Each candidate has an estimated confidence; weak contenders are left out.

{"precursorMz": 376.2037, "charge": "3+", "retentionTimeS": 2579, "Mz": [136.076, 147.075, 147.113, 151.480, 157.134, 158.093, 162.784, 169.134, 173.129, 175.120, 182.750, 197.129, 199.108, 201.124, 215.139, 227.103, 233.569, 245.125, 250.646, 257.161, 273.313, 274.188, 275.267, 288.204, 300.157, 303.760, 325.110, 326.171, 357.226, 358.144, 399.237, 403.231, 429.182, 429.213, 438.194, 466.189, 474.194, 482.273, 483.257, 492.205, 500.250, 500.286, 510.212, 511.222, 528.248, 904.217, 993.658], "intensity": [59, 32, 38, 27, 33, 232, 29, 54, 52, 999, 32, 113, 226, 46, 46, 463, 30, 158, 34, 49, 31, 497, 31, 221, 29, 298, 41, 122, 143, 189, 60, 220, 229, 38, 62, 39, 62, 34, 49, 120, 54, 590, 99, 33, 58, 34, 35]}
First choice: VPEMAVPEVR
How sure: confident
PTMs: none
Precursor mass error: +3.6 ppm
Share of listed intensity explained: 67%
Backbone bonds with an ion: 7 of 9
Precursor neutral mass: 1125.589 Da
Explained peaks: y1 +R 175.120; y2 +V 274.188; y3 +E 403.231; y4 +P 500.286; y4++ 250.646; b2 +VP 197.129; b3 +E 326.171; b5 +MA 528.248; y1-NH3 158.093; y2-NH3 257.161; y4-H2O 482.273; y4-NH3 483.257; a2 169.134; int(PE-CO) 199.108; int(PE) 227.103; int(PEM) 358.144; int(PEMA) 429.182

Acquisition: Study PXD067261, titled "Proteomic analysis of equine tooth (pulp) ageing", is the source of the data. The sample derives from Equus caballus. Experimental condition: material: dental pulp of cheek tooth; extract: guanidine hydrochloride extract. The digest was prepared with trypsin. Source instrument: Q Exactive HF.